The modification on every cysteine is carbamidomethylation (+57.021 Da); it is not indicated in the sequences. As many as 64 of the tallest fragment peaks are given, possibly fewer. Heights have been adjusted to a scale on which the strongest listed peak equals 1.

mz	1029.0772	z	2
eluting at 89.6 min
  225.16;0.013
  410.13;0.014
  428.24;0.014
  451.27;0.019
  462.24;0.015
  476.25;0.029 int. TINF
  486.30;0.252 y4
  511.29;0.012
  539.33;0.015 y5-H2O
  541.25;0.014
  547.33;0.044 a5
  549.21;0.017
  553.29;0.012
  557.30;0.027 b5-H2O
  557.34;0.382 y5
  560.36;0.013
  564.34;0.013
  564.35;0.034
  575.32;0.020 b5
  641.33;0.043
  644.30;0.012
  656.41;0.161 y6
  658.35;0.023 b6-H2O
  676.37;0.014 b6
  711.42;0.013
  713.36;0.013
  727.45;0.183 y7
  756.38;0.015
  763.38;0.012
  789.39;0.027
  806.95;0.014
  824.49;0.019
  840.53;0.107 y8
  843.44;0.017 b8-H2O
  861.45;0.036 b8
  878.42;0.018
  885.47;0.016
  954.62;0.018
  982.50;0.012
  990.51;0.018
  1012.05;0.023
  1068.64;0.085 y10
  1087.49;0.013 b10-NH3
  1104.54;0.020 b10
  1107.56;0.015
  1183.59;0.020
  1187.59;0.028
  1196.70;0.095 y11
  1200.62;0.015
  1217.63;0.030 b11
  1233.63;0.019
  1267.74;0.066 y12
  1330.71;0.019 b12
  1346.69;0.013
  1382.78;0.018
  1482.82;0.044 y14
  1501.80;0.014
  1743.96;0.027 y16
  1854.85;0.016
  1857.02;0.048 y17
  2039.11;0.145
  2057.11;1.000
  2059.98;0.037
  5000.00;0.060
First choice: VTINFTNAQDLLAVAPLTR
Match probability: 99%
Modifications: none | Elemental formula: C92H153N25O28 | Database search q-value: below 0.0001 | Neutral mass: 2056.140 Da | Residues the ladder does not order: V1-T2, N4-F5, P16-R19

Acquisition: Species of origin: Adineta vaga. Sample details: material: whole animal soluble protein extract. Protease used: trypsin. Run on timsTOF Pro.